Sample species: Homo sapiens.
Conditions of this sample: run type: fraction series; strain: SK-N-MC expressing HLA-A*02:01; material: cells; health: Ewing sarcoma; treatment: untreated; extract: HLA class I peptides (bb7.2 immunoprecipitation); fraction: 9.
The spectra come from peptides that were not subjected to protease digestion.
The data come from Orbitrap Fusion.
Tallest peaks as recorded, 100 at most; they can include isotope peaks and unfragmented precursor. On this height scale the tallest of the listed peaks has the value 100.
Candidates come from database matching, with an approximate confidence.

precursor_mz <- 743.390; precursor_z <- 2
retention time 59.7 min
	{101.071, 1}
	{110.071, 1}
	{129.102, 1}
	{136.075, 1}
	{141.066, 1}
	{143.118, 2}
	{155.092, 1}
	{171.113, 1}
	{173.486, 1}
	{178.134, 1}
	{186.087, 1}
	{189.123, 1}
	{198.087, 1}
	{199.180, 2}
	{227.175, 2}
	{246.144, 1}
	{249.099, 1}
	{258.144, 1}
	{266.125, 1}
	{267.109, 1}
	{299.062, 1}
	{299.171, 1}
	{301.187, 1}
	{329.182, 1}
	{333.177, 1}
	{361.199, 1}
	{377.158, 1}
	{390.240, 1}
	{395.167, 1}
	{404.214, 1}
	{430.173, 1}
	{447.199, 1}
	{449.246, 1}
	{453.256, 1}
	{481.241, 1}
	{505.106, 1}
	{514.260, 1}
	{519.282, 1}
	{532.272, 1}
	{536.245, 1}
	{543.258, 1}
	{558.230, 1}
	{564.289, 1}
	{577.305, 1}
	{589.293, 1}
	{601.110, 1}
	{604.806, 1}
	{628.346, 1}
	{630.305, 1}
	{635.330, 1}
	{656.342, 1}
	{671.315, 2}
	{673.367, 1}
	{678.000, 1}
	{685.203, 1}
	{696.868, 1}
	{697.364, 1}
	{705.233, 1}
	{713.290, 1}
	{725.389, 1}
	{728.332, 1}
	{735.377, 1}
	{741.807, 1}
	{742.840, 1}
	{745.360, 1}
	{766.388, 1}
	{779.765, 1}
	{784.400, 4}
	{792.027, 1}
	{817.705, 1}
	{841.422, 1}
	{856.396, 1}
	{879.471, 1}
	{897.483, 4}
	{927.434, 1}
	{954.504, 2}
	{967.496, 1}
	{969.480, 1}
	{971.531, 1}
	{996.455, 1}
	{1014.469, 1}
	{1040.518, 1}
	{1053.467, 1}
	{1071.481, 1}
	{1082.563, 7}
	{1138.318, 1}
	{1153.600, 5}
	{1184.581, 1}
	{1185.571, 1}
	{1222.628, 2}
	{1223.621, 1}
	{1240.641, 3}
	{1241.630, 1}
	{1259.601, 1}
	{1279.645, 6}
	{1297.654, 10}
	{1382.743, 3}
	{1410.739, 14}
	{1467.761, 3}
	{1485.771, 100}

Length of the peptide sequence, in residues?
A total of 14 residues.

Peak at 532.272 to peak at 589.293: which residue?
The gap comes to 57.021. The residue that fits is glycine (G), residue mass 57.021.

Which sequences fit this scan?
ILYEHQLGQASGLG
ID confidence: 99%
Alternatives: none

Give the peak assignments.
1485.77 precursor
1410.74 b13
1297.65 b12
1082.56 b9
1279.65 b12-H2O
1153.60 b10
897.48 b7
784.40 b6
1240.64 b11
1382.74 a13
954.50 b8
199.18 a2
227.18 b2
1222.63 b11-H2O
656.34 b5
1259.60 y12
333.18 y4
110.07 imm. H
558.23 int. YEHQ
404.21 y5
189.12 y2
171.11 y2-H2O
430.17 int. YEH
136.08 imm. Y
628.35 a5
630.31 y12++
589.29 y7
395.17 int. EHQ
577.31 b10++
258.14 int. SGL
1223.62 b11-H2O 13C
246.14 y3
697.36 b13-NH3++
967.50 y10
101.07 imm. Q
390.24 b3
329.18 int. ASGL
519.28 b4
299.17 int. QLG
449.25 b7++
766.39 b6-H2O
377.16 int. EHQ-H2O
543.26 int. LYEH
696.87 b13-H2O++
879.47 b7-H2O
532.27 y6
514.26 y6-H2O